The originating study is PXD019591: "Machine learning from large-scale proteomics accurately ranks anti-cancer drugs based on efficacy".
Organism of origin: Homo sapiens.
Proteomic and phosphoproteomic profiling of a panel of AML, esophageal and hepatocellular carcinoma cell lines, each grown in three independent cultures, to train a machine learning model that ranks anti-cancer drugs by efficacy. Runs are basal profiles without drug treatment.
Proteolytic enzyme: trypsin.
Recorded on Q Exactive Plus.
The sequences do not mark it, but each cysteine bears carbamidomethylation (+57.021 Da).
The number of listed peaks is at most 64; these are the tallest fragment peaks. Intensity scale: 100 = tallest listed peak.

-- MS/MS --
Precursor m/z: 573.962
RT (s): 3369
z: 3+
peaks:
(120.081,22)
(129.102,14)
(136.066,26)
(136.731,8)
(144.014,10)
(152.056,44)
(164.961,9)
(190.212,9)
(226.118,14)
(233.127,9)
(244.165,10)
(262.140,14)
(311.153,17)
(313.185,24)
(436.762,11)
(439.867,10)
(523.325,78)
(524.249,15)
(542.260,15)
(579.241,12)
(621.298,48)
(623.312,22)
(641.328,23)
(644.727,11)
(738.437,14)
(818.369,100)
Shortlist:
#1 SPQQTVPYVVPLS[Phospho]PK	90%
Monoisotopic mass: 1718.8644 Da; Intensity explained: 47%; Bond coverage: 5 of 14; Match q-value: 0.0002; Neutral mass: 1718.864 Da; Residues whose order the peaks leave open: S1-T5, P7-V10, L12-S13, P14-K15
Annotated peaks:
523.33: y5-H3PO4
621.30: y5
313.19: y3-H3PO4
641.33: b6
623.31: b6-H2O
311.15: y5 2+
524.25: y4
542.26: b5
129.10: y1-H2O
226.12: int PQ
244.17: y2